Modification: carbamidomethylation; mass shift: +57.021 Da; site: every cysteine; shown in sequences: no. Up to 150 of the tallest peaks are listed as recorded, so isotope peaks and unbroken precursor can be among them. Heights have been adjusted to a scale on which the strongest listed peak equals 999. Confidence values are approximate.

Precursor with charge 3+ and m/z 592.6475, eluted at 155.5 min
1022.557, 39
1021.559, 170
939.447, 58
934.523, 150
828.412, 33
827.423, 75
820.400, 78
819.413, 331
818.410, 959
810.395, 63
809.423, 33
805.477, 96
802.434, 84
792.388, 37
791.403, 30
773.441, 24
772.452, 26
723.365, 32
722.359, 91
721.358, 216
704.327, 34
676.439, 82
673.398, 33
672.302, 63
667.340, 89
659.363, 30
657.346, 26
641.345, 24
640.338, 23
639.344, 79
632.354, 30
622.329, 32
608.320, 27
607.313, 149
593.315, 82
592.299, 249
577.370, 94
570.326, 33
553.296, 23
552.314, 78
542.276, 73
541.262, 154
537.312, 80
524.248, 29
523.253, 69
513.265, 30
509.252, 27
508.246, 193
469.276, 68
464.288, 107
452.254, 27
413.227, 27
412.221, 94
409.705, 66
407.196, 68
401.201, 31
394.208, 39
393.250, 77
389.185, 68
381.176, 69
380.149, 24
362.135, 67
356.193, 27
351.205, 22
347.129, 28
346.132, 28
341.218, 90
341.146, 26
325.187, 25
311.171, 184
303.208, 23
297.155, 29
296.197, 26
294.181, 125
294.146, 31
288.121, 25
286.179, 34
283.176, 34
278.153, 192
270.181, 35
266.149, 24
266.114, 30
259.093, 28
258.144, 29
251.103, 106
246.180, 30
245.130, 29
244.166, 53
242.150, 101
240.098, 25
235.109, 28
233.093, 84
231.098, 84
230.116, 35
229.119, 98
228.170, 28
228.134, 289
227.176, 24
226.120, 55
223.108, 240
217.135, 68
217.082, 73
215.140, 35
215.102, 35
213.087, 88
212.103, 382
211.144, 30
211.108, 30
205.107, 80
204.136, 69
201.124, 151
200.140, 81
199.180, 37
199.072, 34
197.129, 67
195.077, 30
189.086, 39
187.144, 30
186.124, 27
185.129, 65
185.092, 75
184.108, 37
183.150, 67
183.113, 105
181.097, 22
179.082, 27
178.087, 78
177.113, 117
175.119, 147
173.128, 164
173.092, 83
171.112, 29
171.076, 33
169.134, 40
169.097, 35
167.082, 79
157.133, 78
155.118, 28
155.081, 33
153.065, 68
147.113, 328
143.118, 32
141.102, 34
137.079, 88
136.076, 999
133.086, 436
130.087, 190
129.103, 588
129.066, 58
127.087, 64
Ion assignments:
mz,ion
147.113,y1 +K
278.153,y2 +M
407.196,y3 +E
508.246,y4 +T
607.313,y5 +V
721.358,y6 +N
818.410,y7 +P
409.705,y7^2
228.134,b2 +LN
341.218,b3 +L
469.276,b4 +Q
570.326,b5 +T
129.103,y1-18
130.087,y1-17
389.185,y3-18
704.327,y6-17
211.108,b2-17
452.254,b4-17
552.314,b5-18
553.296,b5-17
639.344,b6-18
640.338,b6-17
827.423,b8-18
828.412,b8-17
200.140,a2
311.171,PNV internal
325.187,IPN internal
356.193,NLQ internal
412.221,SIPN internal
541.262,PNVTE internal
672.302,PNVTEM internal
413.227,SIPN internal M+1
509.252,y4 M+1
608.320,y5 M+1
722.359,y6 M+1
723.365,y6 M+2
819.413,y7 M+1
Leading candidate: LNLQTSTSIPNVTEMK (high)
Modifications: none
Elemental formula: C75H130N20O27S
Bond coverage: 11 of 15
Protein: Integrin alpha-2 (ITGA2, P17301)

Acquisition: This sample is of Homo sapiens origin. The digesting enzyme was trypsin. Fragmented by HCD.